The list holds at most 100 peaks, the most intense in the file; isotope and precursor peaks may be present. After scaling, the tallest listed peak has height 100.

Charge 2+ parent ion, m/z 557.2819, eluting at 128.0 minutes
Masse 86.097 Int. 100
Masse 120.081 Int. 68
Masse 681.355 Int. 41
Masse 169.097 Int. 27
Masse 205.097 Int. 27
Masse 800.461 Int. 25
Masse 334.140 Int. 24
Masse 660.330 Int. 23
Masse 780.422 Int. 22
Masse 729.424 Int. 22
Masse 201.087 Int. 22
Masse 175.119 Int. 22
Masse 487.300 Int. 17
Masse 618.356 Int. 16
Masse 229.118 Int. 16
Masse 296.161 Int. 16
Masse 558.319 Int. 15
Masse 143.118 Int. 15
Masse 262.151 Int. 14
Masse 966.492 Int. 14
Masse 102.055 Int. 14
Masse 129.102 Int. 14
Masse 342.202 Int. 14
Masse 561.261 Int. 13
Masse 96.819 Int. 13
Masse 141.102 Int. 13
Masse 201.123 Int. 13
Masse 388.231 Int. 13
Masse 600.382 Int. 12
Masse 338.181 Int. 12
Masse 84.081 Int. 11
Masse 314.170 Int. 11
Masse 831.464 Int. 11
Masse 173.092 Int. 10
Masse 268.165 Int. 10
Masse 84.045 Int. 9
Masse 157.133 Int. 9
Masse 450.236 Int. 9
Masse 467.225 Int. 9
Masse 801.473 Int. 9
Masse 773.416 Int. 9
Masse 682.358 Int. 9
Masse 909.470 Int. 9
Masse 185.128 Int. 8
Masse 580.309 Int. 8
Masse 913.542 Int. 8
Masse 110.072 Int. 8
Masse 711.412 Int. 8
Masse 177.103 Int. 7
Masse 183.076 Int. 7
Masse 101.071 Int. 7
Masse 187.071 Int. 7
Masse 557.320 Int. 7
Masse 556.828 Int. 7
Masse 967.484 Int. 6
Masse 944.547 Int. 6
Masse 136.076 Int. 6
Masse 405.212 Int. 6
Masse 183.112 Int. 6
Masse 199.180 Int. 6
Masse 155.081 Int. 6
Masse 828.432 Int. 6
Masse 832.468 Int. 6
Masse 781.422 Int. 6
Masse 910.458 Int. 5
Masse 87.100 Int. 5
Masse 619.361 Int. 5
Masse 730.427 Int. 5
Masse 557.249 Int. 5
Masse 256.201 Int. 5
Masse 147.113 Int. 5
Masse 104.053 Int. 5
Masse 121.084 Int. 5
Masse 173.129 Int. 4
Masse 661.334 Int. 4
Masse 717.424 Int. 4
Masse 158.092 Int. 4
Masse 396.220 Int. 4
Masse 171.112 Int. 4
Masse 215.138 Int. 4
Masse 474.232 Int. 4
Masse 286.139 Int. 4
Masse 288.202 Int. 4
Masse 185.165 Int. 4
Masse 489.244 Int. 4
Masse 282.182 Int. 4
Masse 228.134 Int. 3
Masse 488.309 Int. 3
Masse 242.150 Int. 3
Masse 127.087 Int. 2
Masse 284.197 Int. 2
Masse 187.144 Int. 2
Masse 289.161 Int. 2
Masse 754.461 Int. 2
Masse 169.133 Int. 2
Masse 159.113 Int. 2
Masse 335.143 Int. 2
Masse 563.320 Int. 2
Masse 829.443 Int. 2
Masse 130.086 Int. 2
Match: FGEVTLEYR
Posterior probability: 0.99
Other candidates: none close
Modifications: none; Precursor error: -0.9 ppm; Matched intensity: 40%; Bonds covered: 8 of 8; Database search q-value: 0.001; Order taken from the database: none
Labelled peaks: L/I immonium at 86.097, F immonium at 120.081, y5 at 681.355, b2 at 205.097, b3 at 334.140, y6 at 780.422, y1 at 175.119, y8 at 966.492, E immonium at 102.055, y2 at 338.181, E-H2O immonium at 84.045, y3 at 467.225, y5 isotope at 682.358, y7 at 909.470, y4 at 580.309, a2 at 177.103, Y immonium at 136.076, y6 isotope at 781.422, L/I immonium isotope at 87.100, F immonium isotope at 121.084, y1-NH3 at 158.092, internal GEV at 286.139, b3 isotope at 335.143

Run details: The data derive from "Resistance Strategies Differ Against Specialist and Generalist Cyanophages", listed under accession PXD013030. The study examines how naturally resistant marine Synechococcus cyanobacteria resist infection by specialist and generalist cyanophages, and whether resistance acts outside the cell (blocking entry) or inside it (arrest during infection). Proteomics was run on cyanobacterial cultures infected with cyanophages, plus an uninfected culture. The sample: organism: Synechococcus; treatment: uninfected. Cleaved with trypsin. MS instrument: Q Exactive | fragmentation: HCD.